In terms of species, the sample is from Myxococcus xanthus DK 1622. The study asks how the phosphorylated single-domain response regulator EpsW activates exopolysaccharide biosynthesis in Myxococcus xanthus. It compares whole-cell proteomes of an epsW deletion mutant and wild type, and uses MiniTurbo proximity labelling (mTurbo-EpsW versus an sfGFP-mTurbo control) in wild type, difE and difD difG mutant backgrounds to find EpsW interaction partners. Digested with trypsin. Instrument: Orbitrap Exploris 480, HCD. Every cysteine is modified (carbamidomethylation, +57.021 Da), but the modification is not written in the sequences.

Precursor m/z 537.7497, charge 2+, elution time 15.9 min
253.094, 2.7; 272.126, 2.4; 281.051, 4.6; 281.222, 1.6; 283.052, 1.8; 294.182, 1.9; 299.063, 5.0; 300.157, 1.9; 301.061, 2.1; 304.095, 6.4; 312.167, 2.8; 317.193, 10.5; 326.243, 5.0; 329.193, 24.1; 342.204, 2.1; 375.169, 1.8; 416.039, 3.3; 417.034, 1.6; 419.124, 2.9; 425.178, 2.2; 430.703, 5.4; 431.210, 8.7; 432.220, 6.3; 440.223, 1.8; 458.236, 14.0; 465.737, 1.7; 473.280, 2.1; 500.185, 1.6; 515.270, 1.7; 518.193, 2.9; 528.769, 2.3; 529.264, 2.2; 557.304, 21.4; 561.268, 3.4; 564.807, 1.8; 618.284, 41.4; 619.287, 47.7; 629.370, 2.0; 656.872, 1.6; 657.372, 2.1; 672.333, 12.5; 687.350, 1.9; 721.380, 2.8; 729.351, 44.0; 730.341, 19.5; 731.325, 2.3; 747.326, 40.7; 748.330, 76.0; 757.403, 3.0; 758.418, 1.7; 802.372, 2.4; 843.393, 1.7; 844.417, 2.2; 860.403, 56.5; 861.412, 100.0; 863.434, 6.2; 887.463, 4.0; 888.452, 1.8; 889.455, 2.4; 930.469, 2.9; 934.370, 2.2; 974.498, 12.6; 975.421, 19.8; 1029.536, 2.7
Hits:
#1 VDMGDVEPGR: 99%
PTMs: none | Elemental formula: C43H71N13O17S | Share of listed intensity explained: 32% | Cleavages seen: 7 of 9 | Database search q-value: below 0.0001 | Protein: Bactofilin BacP (bacP, Q1D3H2) | Organism: Myxococcus xanthus | Observed mass: 1073.485 Da | Residues whose order the peaks leave open: P8-R10
Peak identities:
internal GDV 272.126
internal DMG 304.095
y3-NH3 312.167
y3 329.193
internal DMGD 419.124
y8^2+ 430.703
y4-H2O 440.223
y4 458.236
b5-H2O 500.185
b5 518.193
y5 557.304
y6 672.333
y7 729.351
y8 860.403
y9 975.421
Further peaks fit a co-eluting peptide: VLIEGEDAAR [z=2] - y3 317.193, b3 326.243, y4 432.220, y6 618.284, y7 747.326